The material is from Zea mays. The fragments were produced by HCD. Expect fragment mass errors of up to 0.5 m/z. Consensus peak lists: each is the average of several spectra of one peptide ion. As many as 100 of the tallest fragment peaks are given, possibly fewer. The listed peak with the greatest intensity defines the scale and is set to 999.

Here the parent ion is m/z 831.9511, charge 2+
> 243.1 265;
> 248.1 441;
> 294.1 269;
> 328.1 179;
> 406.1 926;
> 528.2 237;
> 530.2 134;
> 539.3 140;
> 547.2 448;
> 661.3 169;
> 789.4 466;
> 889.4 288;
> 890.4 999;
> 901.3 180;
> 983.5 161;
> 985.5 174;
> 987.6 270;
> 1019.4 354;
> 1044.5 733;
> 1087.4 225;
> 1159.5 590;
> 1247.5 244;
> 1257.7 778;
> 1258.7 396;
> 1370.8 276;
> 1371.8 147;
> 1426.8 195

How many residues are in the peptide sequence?
The peptide is 15 residues long.

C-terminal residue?
K (lysine).

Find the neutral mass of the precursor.
The expression (m/z − 1.00728) × 2 evaluates to 1661.888 Da.

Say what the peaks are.
248.1 y2 | 406.1 b3 | 530.2 y5-NH3 | 547.2 y5 | 789.4 y7 | 985.5 b9-H2O | 987.6 y9 | 1044.5 y10 | 1257.7 y12 | 1258.7 y12 M+1 | 1370.8 y13 | 1371.8 y13 M+1

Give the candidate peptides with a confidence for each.
YEIVNGVVEIEGITK (confidence 99%)

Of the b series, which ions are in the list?
b3.

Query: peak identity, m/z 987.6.
m/z 987.6 = y9; the last 9 residues (VVEIEGITK), charge 1+.

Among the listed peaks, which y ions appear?
y2, y5, y7, y9, y10, y12 and y13.